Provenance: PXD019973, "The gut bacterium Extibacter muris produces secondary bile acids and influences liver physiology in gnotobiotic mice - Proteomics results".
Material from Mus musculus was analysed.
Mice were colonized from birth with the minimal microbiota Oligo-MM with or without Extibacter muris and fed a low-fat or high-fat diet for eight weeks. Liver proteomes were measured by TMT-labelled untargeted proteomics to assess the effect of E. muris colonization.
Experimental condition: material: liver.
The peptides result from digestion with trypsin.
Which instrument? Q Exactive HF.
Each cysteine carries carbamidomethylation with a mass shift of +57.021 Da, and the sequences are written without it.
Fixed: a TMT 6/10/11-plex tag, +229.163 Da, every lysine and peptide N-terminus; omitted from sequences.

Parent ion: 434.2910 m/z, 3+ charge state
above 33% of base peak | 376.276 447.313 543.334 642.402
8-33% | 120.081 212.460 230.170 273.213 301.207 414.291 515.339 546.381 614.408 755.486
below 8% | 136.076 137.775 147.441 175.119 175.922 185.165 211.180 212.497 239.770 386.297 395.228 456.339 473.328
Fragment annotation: 230.170 = cleaved tag; 273.213 = a1+; 301.207 = b1+; 376.276 = y1+; 386.297 = a2+; 414.291 = b2+; 447.313 = y2+; 515.339 = a3+; 543.334 = b3+; 546.381 = y3+; 614.408 = a4+; 642.402 = b4+; 755.486 = b5+
Likeliest peptide: ALEVLVAK (firm)
Bond coverage: 7 of 7; Measured neutral mass: 1299.851 Da; Stretches of unproven order: none